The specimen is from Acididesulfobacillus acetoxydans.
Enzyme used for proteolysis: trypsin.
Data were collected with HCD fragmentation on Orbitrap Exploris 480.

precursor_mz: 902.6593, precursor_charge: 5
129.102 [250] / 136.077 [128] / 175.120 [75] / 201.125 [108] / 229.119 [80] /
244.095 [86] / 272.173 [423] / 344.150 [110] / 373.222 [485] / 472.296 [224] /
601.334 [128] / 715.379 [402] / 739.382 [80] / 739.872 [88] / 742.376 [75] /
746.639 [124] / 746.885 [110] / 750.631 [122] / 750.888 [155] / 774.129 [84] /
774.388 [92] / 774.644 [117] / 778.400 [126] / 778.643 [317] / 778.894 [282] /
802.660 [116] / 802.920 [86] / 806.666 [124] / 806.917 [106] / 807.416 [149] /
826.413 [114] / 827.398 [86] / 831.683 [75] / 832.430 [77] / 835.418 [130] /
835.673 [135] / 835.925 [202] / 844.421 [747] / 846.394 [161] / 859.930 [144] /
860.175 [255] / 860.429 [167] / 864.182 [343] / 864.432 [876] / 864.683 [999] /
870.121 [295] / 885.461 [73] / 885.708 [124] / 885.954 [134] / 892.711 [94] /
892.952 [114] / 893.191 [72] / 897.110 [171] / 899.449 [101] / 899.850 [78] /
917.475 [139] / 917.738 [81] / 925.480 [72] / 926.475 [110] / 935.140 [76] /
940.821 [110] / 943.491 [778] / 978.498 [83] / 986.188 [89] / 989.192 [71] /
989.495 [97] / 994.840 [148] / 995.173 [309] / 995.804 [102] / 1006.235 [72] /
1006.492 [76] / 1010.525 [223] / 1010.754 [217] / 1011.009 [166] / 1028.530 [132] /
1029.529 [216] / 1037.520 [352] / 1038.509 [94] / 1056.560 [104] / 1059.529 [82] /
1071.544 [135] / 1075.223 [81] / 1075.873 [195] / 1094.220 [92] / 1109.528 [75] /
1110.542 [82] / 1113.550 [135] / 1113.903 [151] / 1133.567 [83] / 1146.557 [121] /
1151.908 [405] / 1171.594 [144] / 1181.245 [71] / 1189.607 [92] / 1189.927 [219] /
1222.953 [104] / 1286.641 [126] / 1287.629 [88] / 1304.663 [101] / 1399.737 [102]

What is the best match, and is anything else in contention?
KTVVEQVEDSRTQISLEDAHKVDPNYQLDDIVENEVTPR (99%)

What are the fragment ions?
136.077 is Y immonium, 175.120 is y(1), 201.125 is TV internal, 229.119 is VE internal, 244.095 is EN internal, 272.173 is y(2), 344.150 is VED internal, 373.222 is y(3), 472.296 is y(4), 601.334 is y(5), 715.379 is y(6), 742.376 is b(13)-NH3++, 750.888 is b(13)++, 807.416 is b(14)++, 826.413 is y(7)-H2O, 827.398 is y(7)-NH3, 844.421 is y(7), 870.121 is b(23)+++, 899.449 is y(23)+++, 925.480 is y(8)-H2O, 926.475 is y(8)-NH3, 943.491 is y(8), 994.840 is b(26)+++, 995.173 is b(26)+++ 13C, 1010.525 is b(9)-H2O, 1028.530 is b(9), 1029.529 is b(18)++, 1037.520 is b(27)+++, 1056.560 is y(9), 1075.223 is b(28)+++, 1113.550 is b(29)+++, 1133.567 is b(20)++, 1151.908 is b(30)+++, 1171.594 is y(10), 1189.607 is b(31)+++, 1286.641 is y(11), 1304.663 is b(23)++, 1399.737 is y(12)

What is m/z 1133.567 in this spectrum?
The annotation at m/z 1133.567 is b(20)++, which stands for the first 20 residues (KTVVEQVEDSRTQISLEDAH), charge 2+.